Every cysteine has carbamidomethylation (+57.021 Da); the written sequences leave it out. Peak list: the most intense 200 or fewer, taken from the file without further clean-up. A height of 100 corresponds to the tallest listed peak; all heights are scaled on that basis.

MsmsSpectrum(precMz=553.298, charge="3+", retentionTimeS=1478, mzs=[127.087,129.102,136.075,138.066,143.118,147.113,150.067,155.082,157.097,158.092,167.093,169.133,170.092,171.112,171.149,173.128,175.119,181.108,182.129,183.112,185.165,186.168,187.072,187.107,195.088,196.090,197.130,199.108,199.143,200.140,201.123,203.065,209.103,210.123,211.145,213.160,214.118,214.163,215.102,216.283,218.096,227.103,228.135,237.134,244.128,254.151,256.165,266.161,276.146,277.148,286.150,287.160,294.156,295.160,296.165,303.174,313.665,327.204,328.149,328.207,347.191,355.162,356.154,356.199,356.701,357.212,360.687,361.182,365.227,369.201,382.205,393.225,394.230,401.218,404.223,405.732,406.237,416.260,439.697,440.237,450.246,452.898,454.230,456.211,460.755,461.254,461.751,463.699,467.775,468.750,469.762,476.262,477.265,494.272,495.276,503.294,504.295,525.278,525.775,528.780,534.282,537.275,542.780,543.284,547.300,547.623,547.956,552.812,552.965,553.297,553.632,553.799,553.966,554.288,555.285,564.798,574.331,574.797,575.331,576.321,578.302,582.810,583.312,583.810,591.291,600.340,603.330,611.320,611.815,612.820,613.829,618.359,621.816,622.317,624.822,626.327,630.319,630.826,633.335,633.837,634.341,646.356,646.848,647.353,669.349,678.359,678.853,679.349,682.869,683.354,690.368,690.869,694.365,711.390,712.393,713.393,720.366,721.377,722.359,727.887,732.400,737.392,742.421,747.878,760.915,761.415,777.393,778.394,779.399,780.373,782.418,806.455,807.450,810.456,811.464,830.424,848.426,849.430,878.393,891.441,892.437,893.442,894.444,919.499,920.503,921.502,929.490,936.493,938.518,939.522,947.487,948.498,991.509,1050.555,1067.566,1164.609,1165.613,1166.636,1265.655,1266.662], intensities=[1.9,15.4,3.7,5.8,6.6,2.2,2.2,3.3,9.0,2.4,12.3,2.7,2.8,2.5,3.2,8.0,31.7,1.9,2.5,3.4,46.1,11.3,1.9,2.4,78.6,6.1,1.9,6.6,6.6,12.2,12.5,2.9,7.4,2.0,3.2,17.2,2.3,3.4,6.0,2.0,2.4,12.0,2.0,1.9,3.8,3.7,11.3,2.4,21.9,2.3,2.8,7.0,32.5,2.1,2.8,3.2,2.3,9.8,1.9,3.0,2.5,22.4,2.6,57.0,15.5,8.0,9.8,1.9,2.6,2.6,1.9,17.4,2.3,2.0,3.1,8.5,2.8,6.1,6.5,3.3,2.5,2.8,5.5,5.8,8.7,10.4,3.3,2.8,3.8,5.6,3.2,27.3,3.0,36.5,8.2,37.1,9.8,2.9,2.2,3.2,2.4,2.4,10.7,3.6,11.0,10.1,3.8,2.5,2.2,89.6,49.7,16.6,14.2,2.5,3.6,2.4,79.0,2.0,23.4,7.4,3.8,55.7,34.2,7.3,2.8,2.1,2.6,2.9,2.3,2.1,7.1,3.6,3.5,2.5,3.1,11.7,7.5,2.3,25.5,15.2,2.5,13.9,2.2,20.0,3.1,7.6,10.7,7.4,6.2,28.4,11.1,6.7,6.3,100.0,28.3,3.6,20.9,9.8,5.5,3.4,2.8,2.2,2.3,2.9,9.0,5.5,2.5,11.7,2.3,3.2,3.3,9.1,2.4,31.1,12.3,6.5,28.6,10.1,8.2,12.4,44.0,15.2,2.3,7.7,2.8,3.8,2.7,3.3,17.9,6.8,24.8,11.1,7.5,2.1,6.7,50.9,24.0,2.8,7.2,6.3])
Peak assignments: y1 = 175.119, y2 = 303.174, y3 = 416.260, y4 = 503.294, y5 = 574.331, y6 = 711.390, y6(2+) = 356.199, y7 = 810.456, y7(2+) = 405.732, y8 = 938.518, y8(2+) = 469.762, y9 = 1067.566, y9(2+) = 534.282, y10 = 1164.609, y10(2+) = 582.810, y11 = 1265.655, y11(2+) = 633.335, y12(2+) = 682.869, y13(2+) = 732.400, y14(2+) = 760.915, b2 = 195.088, b3 = 294.156, b4 = 393.225, b5 = 494.272, b6(2+) = 296.165, b7 = 720.366, b7(2+) = 360.687, b8 = 848.426, b9 = 947.487, b10(2+) = 542.780, b11(2+) = 578.302, b12(2+) = 621.816, b13(2+) = 678.359, y1-17 = 158.092, y2-17 = 286.150, y6-17 = 694.365, y6-18(2+) = 347.191, y8-18(2+) = 460.755, y8-17(2+) = 461.254, y9-18(2+) = 525.278, y11-17(2+) = 624.822, b3-18 = 276.146, b5-18 = 476.262, b6-18(2+) = 287.160, b8-18 = 830.424, b9-18 = 929.490, b13-18(2+) = 669.349, a2 = 167.093, a3 = 266.161, a4 = 365.227, a9 = 919.499, p-18(3+) = 547.300, p-17(3+) = 547.623, p(3+) = 553.297, int. GV-28 = 129.102, int. GV = 157.097, int. TP-28 = 171.112, int. VV-28 = 171.149, int. VT-28 = 173.128, int. HA-28 = 181.108, int. VT-18 = 183.112, int. TP = 199.108, int. VV = 199.143, int. QV-28 = 200.140, int. VT = 201.123, int. HA = 209.103, int. PE = 227.103, int. QV = 228.135, int. VH = 237.134, int. GVV = 256.165, int. TPE = 328.149, int. PEQ = 355.162, int. GVVT = 357.212, int. PEQV = 454.230, int. TPEQ = 456.211, int. PEQVH = 591.291, b2 13C = 196.090, b3-18 13C = 277.148, b3 13C = 295.160, y6(2+) 13C = 356.701, b4 13C = 394.230, y7(2+) 13C = 406.237, b5-18 13C = 477.265, b5 13C = 495.276, y4 13C = 504.295, y9-18(2+) 13C = 525.775, b10(2+) 13C = 543.284, p-17(3+) 13C = 547.956, p(3+) 13C = 553.632, p(3+) 13C2 = 553.966, y5 13C = 575.331, y10(2+) 13C = 583.312, y10(2+) 13C2 = 583.810, b12(2+) 13C = 622.317, y11(2+) 13C = 633.837, y11(2+) 13C2 = 634.341, y6 13C = 712.393, y6 13C2 = 713.393, y14(2+) 13C = 761.415, y7 13C = 811.464, b8 13C = 849.430, a9 13C = 920.503, y8 13C = 939.522, b9 13C = 948.498, y10 13C = 1165.613, y11 13C = 1266.662
ID: HGVVTPEQVHASLQR
Probability correct: 99%
Runners-up: nothing close
Protein's organism: Frankia alni; Order not shown by the fragments: none
Looks chimeric with: IVNMASNAGVK, charge 2, m/z 552.30; its peaks: y1 = 147.113, b2 = 213.160, b3 = 327.204, y7 = 646.356, y8 = 777.393, y9 = 891.441

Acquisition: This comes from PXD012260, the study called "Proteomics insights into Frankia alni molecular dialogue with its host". The sample was prepared from Frankia alni ACN14a. Sample details: strain: ACN14a. Cleavage enzyme: trypsin. Instrument used: Q Exactive.